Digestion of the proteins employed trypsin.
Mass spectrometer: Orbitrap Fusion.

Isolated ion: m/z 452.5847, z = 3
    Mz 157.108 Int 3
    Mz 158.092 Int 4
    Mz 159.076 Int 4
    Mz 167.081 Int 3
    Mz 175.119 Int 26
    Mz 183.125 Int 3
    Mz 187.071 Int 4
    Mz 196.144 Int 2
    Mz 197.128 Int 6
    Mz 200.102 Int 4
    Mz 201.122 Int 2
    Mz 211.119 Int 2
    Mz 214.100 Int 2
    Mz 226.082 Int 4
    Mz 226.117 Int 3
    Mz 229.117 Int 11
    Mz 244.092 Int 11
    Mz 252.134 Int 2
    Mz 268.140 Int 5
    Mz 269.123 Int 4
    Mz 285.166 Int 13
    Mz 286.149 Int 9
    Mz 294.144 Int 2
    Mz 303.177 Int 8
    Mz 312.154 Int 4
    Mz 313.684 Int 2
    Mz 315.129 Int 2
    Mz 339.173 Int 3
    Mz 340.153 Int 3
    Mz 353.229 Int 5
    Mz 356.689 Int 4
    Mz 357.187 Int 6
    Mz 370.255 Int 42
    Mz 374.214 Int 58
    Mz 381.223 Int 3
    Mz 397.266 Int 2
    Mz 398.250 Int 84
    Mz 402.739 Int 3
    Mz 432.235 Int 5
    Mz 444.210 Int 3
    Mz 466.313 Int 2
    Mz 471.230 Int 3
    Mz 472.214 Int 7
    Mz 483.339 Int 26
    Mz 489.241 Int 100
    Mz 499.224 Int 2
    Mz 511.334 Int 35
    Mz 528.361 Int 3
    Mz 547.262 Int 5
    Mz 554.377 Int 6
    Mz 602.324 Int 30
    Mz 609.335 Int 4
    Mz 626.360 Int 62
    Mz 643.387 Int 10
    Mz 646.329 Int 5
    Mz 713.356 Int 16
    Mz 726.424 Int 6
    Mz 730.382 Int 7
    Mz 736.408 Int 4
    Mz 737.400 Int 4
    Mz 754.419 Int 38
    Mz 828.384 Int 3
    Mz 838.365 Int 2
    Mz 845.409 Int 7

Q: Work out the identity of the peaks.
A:
- 175.119: y(1) +R
- 303.177: y(2) +Q
- 374.214: y(3) +A
- 489.241: y(4) +D
- 602.324: y(5) +I
- 730.382: y(6) +Q
- 845.409: y(7) +D
- 285.166: b(3) +RAG
- 398.250: b(4) +I
- 511.334: b(5) +I
- 626.360: b(6) +D
- 313.684: b(6)(2+)
- 754.419: b(7) +Q
- 157.108: y(1)-H2O
- 158.092: y(1)-NH3
- 286.149: y(2)-NH3
- 357.187: y(3)-NH3
- 471.230: y(4)-H2O
- 472.214: y(4)-NH3
- 713.356: y(6)-NH3
- 356.689: y(6)-H2O(2+)
- 828.384: y(7)-NH3
- 211.119: b(2)-NH3
- 268.140: b(3)-NH3
- 381.223: b(4)-NH3
- 609.335: b(6)-NH3
- 736.408: b(7)-H2O
- 370.255: a(4)
- 483.339: a(5)
- 726.424: a(7)
- 159.076: DA-CO internal
- 187.071: DA internal
- 200.102: AQ internal
- 201.122: ID-CO internal
- 229.117: ID internal
- 244.092: DQ internal
- 315.129: DAQ internal

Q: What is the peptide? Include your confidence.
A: RAGIIDQIDAQR
Estimated probability: 99%

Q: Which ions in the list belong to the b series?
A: b3, b4, b5, b6 and b7.

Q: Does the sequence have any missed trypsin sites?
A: The peptide has 1, after R1.

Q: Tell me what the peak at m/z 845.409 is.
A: What appears at m/z 845.409 is y(7), namely the last 7 residues (DQIDAQR), charge 1+.